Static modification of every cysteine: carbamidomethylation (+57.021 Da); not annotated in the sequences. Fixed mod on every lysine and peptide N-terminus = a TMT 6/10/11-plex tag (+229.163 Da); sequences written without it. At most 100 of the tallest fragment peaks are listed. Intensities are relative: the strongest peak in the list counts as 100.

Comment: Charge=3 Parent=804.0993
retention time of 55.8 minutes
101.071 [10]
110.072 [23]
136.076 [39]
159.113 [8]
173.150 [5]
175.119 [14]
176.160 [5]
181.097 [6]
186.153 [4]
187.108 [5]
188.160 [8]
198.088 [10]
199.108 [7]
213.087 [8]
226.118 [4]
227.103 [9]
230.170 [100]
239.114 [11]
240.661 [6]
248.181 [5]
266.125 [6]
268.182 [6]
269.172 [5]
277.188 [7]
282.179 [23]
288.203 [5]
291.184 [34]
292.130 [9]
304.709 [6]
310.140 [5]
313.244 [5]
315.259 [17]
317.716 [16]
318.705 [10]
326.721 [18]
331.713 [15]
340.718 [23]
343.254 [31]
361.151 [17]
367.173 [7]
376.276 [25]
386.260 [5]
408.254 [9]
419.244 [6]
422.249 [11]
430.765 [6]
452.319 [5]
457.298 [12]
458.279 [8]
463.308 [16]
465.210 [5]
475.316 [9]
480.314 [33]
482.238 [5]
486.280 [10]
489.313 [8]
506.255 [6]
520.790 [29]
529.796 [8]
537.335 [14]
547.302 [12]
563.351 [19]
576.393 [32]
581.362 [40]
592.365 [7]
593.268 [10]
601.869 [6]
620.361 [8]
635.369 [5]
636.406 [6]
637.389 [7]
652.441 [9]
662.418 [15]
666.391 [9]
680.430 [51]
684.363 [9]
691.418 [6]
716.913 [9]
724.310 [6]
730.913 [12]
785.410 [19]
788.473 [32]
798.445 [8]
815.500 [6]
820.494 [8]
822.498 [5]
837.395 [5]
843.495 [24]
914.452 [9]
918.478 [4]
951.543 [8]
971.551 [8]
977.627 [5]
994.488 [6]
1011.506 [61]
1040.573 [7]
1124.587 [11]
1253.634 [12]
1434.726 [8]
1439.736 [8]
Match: LHTVYQSVELPETHQMLR
Assignment confidence: high
Also possible: nothing close
Mods: only the fixed ones; Share of listed intensity explained: 65%; Backbone bonds with an ion: 17 of 17; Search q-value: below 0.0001; Organism: Mus musculus
Peak assignments:
whole tag: 230.170
y8: 1011.506
b4: 680.430
b3: 581.362
immonium Y: 136.076
b3^2: 291.184
b2: 480.314
b1: 343.254
b7-H2O^2: 520.790
b5: 843.495
immonium H: 110.072
b3-H2O^2: 282.179
b4^2: 340.718
y6: 785.410
b3-H2O: 563.351
a1: 315.259
b4-H2O: 662.418
b4-H2O^2: 331.713
y1: 175.119
y4: 547.302
y10: 1253.634
HT internal: 239.114
b5^2: 422.249
y9: 1124.587
immonium Q: 101.071
PETHQ internal: 593.268
b6^2: 486.280
y5: 684.363
PE internal: 227.103
YQ internal: 292.130
y7: 914.452
b7^2: 529.796
b6: 971.551
y12: 1439.736
SV-CO internal: 159.113
PE-CO internal: 199.108
b7-H2O: 1040.573
THQ internal: 367.173
HQ internal: 266.125
y8-NH3: 994.488
y3: 419.244
b2^2: 240.661
PETHQM internal: 724.310
y8^2: 506.255
a5: 815.500
SV internal: 187.108
y2: 288.203
PETH internal: 465.210
a2: 452.319

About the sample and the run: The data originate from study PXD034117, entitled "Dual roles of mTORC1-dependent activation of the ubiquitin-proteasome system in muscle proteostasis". Species of origin: Mus musculus. The proteins were cleaved with trypsin. Analysis was carried out on Q Exactive HF.